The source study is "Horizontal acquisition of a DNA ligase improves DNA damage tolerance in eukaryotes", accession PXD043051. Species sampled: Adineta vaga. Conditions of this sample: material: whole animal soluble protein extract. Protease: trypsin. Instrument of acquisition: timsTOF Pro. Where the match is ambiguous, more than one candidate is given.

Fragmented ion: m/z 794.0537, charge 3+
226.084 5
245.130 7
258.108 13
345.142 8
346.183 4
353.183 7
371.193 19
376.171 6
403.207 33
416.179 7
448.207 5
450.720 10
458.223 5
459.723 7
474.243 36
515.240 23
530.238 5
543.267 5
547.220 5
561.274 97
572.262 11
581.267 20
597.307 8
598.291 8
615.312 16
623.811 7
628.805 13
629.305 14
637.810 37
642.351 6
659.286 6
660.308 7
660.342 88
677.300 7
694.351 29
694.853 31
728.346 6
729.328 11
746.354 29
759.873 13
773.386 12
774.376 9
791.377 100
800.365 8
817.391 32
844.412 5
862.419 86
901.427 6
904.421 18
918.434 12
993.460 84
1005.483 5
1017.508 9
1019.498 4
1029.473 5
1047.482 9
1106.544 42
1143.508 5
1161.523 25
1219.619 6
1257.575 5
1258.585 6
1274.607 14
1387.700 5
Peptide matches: {"QELPFMATENIIMAMVSAGGNR": "99%"}
PTMs: none
Elemental formula: C101H166N28O32S3
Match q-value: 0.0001
Precursor neutral mass: 2379.139 Da
Residues whose order the peaks leave open: Q1-E2, P4-F5, G20-R22
Fragment ions: internal-PF at 245.130; b2 at 258.108; internal-TEN at 345.142; y3 at 346.183; b3-H2O at 353.183; b3 at 371.193; internal-PFM at 376.171; y4 at 403.207; internal-ATEN at 416.179; internal-TENI at 458.223; y5 at 474.243; y6-H2O at 543.267; y6 at 561.274; b5-H2O at 597.307; b5-NH3 at 598.291; b5 at 615.312; y7 at 660.342; internal-PFMATE at 677.300; b6-H2O at 728.346; b6-NH3 at 729.328; b6 at 746.354; y8 at 791.377; b7-NH3 at 800.365; b7 at 817.391; y9-H2O at 844.412; y9 at 862.419; b8 at 918.434; y10 at 993.460; y19^2 at 1005.483; b9-H2O at 1029.473; b9 at 1047.482; y11 at 1106.544; b10-H2O at 1143.508; b10 at 1161.523; y12 at 1219.619; b11-NH3 at 1257.575; b11-NH3 iso1 at 1258.585; b11 at 1274.607; b12 at 1387.700